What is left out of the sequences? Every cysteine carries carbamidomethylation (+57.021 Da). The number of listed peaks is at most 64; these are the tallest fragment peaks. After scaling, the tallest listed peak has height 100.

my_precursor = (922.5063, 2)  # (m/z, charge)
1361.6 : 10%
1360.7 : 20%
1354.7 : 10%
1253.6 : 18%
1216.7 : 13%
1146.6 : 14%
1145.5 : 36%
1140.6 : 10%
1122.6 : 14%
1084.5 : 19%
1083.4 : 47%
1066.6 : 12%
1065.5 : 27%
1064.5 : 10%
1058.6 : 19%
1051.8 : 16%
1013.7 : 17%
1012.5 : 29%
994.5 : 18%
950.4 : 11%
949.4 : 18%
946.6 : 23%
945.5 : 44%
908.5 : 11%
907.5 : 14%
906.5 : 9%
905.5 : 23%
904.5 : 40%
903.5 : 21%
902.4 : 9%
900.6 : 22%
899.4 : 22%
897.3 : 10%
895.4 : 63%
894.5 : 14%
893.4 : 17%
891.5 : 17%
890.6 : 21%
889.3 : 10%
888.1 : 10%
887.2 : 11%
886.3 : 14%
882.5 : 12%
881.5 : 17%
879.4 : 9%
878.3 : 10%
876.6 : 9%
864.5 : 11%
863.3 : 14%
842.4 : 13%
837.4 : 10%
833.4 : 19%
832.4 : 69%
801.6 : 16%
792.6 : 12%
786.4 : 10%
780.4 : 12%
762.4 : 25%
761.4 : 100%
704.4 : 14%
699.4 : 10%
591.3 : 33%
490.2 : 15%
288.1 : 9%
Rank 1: IEQLGSASLLAGLTSDIR
Posterior probability: 99%
Molecular formula: C79H138N22O28
Monoisotopic mass: 1843.0051 Da
Precursor mass error: -3.8 ppm
Explained intensity: 61%
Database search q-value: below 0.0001
Neutral mass: 1842.998 Da
Assigned peaks:
y2 288.1
y4 490.2
y5 591.3
b7 699.4
y6 704.4
y7 761.4
y7+i 762.4
b8 786.4
y16²⁺ 801.6
y8 832.4
y8+i 833.4
b9-H2O 881.5
b9-H2O+i 882.5
b9 899.4
y9 945.5
y9+i 946.6
b10-H2O 994.5
b10 1012.5
b10+i 1013.7
y10 1058.6
b11-H2O 1065.5
b11-H2O+i 1066.6
b11 1083.4
b11+i 1084.5
b12-H2O 1122.6
b12 1140.6
y11 1145.5
y11+i 1146.6
y12 1216.7
b13 1253.6
b14 1354.7
y14 1360.7
y14+i 1361.6

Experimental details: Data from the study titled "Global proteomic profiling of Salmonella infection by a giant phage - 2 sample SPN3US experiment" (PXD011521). Digestion was done with trypsin. Instrument | LTQ Orbitrap Velos. Fragment tolerance: 0.5 m/z.